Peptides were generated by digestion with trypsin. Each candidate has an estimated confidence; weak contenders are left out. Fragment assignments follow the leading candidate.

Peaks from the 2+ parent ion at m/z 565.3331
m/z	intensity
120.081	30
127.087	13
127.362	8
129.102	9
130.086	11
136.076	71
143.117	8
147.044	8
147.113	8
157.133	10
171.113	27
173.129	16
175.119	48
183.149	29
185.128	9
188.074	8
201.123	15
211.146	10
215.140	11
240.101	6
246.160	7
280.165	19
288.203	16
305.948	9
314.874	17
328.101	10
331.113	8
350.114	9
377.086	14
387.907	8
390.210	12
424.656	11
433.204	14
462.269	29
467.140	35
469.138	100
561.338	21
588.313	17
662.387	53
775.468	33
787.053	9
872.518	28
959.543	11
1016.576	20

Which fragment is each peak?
{"y6": 662.387, "y1": 175.119, "y7": 775.468, "y4": 462.269, "y8": 872.518, "b2": 171.113, "y5": 561.338, "y10": 1016.576, "y9": 959.543, "a2": 143.117}

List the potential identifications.
IGSPLTVSVTR
Match probability: 99%
Other possibilities: n/a

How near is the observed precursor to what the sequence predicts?
The calculated m/z equals 565.3324; accordingly, the error equals +1.2 ppm.

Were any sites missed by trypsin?
No missed sites.

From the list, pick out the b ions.
b2.